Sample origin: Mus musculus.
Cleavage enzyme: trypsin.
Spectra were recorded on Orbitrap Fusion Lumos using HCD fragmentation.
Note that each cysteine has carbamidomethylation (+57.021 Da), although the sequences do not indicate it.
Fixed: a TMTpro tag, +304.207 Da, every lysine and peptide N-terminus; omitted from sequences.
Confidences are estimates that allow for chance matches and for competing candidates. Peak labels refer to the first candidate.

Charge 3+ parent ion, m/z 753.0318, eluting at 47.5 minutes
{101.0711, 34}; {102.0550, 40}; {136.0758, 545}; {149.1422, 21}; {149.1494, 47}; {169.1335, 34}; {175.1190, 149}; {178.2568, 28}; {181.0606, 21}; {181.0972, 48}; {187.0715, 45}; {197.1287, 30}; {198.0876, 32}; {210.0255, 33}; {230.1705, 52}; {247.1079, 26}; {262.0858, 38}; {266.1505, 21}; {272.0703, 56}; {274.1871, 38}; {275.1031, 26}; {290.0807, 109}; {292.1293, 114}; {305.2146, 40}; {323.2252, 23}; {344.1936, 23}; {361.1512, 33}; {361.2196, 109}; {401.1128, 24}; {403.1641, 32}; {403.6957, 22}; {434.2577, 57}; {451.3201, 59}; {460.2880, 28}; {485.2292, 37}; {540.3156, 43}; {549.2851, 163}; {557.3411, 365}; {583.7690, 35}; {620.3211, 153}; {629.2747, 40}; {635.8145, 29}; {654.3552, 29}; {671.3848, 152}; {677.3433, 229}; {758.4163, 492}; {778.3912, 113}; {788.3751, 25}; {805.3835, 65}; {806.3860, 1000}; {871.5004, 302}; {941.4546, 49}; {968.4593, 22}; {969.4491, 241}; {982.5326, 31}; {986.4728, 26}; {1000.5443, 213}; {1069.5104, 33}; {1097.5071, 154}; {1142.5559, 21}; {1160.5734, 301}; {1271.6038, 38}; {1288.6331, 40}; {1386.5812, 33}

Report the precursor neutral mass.
First m/z − 1.00728, then × 3: 2256.074 Da.

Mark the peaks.
175.1190 y1+ +R; 274.1871 y2+ +V; 361.2196 y3+ +S; 460.2880 y4+ +V; 557.3411 y5+ +P; 671.3848 y6+ +N; 758.4163 y7+ +S; 871.5004 y8+ +I; 1000.5443 y9+ +E; 1160.5734 y10+ +C; 1288.6331 y11+ +Q; 434.2577 b1+ +E; 549.2851 b2+ +D; 620.3211 b3+ +A; 677.3433 b4+ +G; 806.3860 b5+ +E; 969.4491 b6+ +Y; 1097.5071 b7+ +Q; 1386.5812 b9+ +CE; 344.1936 y3-NH3+; 540.3156 y5-NH3+; 654.3552 y6-NH3+; 982.5326 y9-H2O+; 1142.5559 y10-H2O+; 1271.6038 y11-NH3+; 635.8145 y11-H2O++; 788.3751 b5-H2O+; 778.3912 a5+; 941.4546 a6+; 1069.5104 a7+; 169.1335 internal PV-CO; 187.0715 internal DA; 197.1287 internal PV; 262.0858 internal CE-CO; 272.0703 internal CE-H2O; 290.0807 internal CE; 292.1293 internal YQ; 403.1641 internal CEI; 101.0711 Q immonium; 102.0550 E immonium; 136.0758 Y immonium; 305.2146 cleaved tag

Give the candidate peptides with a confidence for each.
- EDAGEYQCEISNPVSVR	secure, 99%

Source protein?
Cell adhesion molecule CEACAM1 (Ceacam1, P31809), residues 387 to 403.

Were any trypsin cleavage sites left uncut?
None.

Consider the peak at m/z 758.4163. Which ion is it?
m/z 758.4163: y7+, the last 7 residues (SNPVSVR), charge 1+.